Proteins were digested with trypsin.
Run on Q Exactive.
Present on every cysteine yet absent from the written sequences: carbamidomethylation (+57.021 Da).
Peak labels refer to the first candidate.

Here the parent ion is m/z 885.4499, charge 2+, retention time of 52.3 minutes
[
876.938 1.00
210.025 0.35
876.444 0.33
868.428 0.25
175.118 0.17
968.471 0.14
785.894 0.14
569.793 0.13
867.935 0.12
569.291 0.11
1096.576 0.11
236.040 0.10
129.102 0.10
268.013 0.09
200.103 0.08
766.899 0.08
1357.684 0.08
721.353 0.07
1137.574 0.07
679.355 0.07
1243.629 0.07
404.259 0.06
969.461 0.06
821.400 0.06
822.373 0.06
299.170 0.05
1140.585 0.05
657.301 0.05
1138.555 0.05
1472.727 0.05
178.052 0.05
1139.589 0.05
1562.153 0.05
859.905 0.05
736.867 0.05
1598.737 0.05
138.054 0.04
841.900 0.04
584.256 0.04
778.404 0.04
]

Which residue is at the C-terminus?
R, arginine.

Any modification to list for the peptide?
No.

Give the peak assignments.
175.118 is y(1); 404.259 is y(3); 968.471 is y(8); 1096.576 is y(9); 1243.629 is y(10); 1357.684 is y(11); 679.355 is y(11)++; 785.894 is y(13)++; 821.400 is y(14)++; 200.103 is b(2); 299.170 is b(3); 657.301 is b(6)-NH3; 876.444 is precursor-H2O++; 876.938 is precursor-NH3++

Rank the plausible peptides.
QAVNNFKNETGYTKR 99%

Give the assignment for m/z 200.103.
The peak at m/z 200.103 is b(2): the first 2 residues (QA), charge 1+.

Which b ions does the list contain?
b2 and b3.

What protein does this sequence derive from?
E3 ubiquitin-protein ligase RBBP6 (RBBP6, Q7Z6E9, Homo sapiens), residues 317 to 331 (shared; other genes: 1).

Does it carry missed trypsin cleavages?
2 missed: after K7 and K14.